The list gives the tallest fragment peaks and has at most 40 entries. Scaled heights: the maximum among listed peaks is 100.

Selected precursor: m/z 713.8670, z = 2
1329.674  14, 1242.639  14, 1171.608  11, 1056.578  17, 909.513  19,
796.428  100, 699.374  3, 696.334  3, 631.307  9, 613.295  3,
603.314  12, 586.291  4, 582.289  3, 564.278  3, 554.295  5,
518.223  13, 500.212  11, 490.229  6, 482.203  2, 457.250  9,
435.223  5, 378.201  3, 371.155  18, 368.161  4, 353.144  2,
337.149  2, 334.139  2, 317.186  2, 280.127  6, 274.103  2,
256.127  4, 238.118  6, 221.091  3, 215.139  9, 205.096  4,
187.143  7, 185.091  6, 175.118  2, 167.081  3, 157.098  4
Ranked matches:
* PSADFLPLEGGPAR (very strong)
Mods: none
Calculated monoisotopic mass: 1425.7252 Da
Error: -4.0 ppm
Bond coverage: 10 of 13
Protein: AT5g04600/T32M21_200 (T32M21_200, Q9LZ65)
Location: 33-46
Marked peaks: {"157.098": "a2", "167.081": "b2-H2O", "175.118": "y1", "185.091": "b2", "238.118": "b3-H2O", "256.127": "b3", "274.103": "internal-SAD", "334.139": "internal-ADF", "353.144": "b4-H2O", "371.155": "b4", "457.250": "y5", "490.229": "a5", "500.212": "b5-H2O", "518.223": "b5", "586.291": "y6", "603.314": "a6", "613.295": "b6-H2O", "631.307": "b6", "699.374": "y7", "796.428": "y8", "909.513": "y9", "1056.578": "y10", "1171.608": "y11", "1242.639": "y12", "1329.674": "y13"}

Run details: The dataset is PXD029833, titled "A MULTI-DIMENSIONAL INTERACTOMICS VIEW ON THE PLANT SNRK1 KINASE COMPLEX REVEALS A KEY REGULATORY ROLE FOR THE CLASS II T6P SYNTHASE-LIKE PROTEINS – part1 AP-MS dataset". Taxon: Arabidopsis thaliana. Proteolysis: trypsin.